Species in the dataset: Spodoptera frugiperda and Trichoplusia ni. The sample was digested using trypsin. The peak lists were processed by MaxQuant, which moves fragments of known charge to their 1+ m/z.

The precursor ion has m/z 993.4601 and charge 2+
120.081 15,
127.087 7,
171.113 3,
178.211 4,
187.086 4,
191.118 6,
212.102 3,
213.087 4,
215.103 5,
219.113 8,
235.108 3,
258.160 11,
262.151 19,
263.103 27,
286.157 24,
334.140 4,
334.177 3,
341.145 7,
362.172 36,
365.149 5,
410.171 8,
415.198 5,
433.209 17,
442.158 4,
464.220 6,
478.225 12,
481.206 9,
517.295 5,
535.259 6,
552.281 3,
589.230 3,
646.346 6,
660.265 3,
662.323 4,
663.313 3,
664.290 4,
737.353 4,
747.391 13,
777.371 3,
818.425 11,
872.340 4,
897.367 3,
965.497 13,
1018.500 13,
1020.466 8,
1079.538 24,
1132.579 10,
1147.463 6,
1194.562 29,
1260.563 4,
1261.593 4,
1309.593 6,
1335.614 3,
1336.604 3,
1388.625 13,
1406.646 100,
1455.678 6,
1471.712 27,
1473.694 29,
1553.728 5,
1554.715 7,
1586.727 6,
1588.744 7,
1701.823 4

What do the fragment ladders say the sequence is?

The precursor appears at m/z 993.4601 with charge 2+; its neutral mass is 1984.906 Da.

Beginning at water plus a proton (19.018), read the y ions from the C-terminus:
y? 517.295: +498.277 = a gap, left open
y? 646.346: +129.051 = E
y? 747.391: +101.045 = T
y? 818.425: +71.034 = A
y? 965.497: +147.072 = F
y? 1079.538: +114.041 = N
y? 1194.562: +115.024 = maybe D
y? 1309.593: +115.031 = D
y? 1406.646: +97.053 = P
y? 1553.728: +147.082 = F
Delta (MH+ - last y): 432.18 = a gap, left open

b ladder, read from the N-terminal end, beginning with a proton (1.007):
b2 263.103: +262.096 = a mass that would fit D + F, or M + M
b3 362.172: +99.069 = V
b4 433.209: +71.037 = A

Reading, N- to C-terminus: (262.096 Da)VAFPD(115.024 Da)NFATE(498.277 Da) (unresolved stretches are given as masses).

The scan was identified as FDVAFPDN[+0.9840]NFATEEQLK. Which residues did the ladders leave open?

262.096 Da is FD, whose residues add up to 262.095.
115.024 Da is N[+0.9840], whose residues add up to 115.027.
498.277 Da is EQLK, whose residues add up to 498.280.
Peptide mass: 1984.905 Da (calculated).

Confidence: 0.95
Also possible: FDVAFPDNN[+0.9840]FATEEQLK | 0.05
Fragment assignments, taking the likeliest candidate: y4 = 517.295, y5 = 646.346, y6 = 747.391, y7 = 818.425, y8 = 965.497, y9 = 1079.538, y10 = 1194.562, y11 = 1309.593, y12 = 1406.646, y13 = 1553.728, b2 = 263.103, b3 = 362.172, b4 = 433.209, y12-H2O = 1388.625, b4-H2O = 415.198, a2 = 235.108, a3 = 334.177, internal VA = 171.113, internal AF-CO = 191.118, internal PD = 213.087, internal DV = 215.103, internal AF = 219.113, internal PDN[+0.9840]N = 442.158, internal PDN[+0.9840]NF = 589.230, internal PDN[+0.9840]NFA = 660.265, F immonium = 120.081